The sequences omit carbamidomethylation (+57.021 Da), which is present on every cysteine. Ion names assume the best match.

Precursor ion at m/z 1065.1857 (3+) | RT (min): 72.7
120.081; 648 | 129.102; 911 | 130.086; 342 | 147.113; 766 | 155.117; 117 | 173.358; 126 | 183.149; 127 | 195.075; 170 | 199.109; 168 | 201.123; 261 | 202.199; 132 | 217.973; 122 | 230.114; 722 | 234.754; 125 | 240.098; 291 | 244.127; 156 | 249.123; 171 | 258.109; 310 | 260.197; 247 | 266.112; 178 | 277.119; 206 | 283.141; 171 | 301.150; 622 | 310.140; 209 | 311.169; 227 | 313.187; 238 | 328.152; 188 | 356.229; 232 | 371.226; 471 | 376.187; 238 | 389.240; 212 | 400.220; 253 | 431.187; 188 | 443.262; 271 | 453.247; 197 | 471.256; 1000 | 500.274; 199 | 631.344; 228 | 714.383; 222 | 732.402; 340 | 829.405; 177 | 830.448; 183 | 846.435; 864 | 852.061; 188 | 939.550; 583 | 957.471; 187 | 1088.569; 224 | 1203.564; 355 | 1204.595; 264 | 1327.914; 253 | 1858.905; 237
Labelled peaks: 147.113: y1, 260.197: y2, 389.240: y3, 631.344: y5, 732.402: y6, 846.435: y7, 1088.569: y9, 244.127: b2, 301.150: b3, 400.220: b4, 471.256: b5, 1203.564: b11, 129.102: y1-H2O, 130.086: y1-NH3, 371.226: y3-H2O, 500.274: y4-NH3, 714.383: y6-H2O, 829.405: y7-NH3, 957.471: y8-H2O, 283.141: b3-H2O, 453.247: b5-H2O, 443.262: a5, 199.109: internal PT, 201.123: internal VT, 230.114: internal TQ, 240.098: internal EQ-H2O, 249.123: internal EF-CO, 258.109: internal EQ, 277.119: internal EF, 310.140: internal PTE-H2O, 313.187: internal QAL, 328.152: internal PTE, 356.229: internal KGVA, 376.187: internal LFD, 120.081: imm(F)
Putative IDs: {"DKGVAPTEFEEQVTQALFDLENTNQELK": "very likely"}
Modifications: none; Chemical formula: C139H217N35O51; Theoretical neutral mass: 3192.5463 Da; Mass error: -3.4 ppm; Bond coverage: 12 of 27; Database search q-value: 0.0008; Protein's organism: Arabidopsis thaliana; Residues the ladder does not order: D1-K2, P6-E11, Q12-D19, L20-E21, N24-Q25

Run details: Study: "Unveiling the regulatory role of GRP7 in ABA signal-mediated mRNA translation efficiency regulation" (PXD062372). Source organism: Arabidopsis thaliana. Conditions of this sample: material: seedlings, 3 days old; strain: Col-0; genotype: pACTIN2::FLAG-eL18y transgenic; extract: anti-FLAG immunoprecipitate; method: in-gel digest, nanoLC-MS/MS Q Exactive. Protease used: trypsin. Tandem mass spectra were obtained by HCD.